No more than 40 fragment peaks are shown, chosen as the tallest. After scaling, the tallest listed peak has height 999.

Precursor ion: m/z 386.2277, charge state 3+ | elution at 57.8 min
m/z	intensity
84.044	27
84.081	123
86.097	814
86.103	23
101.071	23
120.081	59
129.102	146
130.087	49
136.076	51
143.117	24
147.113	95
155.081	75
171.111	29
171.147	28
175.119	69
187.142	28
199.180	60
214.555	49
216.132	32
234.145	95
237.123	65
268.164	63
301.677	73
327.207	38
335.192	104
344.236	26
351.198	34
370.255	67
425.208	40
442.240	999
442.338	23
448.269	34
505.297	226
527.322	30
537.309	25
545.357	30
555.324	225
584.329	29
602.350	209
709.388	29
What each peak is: immonium K-NH3 at 84.081, immonium L/I at 86.097, y1-H2O+ at 129.102, y1-NH3+ at 130.087, internal LG-CO at 143.117, y1+ at 147.113, internal PG at 155.081, internal LG at 171.111, y2-H2O+ at 216.132, y2+ at 234.145, internal LPG at 268.164, y6++ at 301.677, y3+ at 335.192, b4+ at 442.240, y5+ at 505.297, b5-H2O+ at 537.309, b5+ at 555.324, y6+ at 602.350
Match: RLGDLPGLTSK
P(correct): 99%
Competing matches: n/a
Formula: C50H89N15O16
Theoretical neutral mass: 1155.6612 Da
Mass error: +0.1 ppm
Bond coverage: 6 of 10
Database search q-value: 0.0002

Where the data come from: Experimental condition: method: Q Exactive HF. Peptides were produced with trypsin as the protease. Peptide fragmentation: HCD.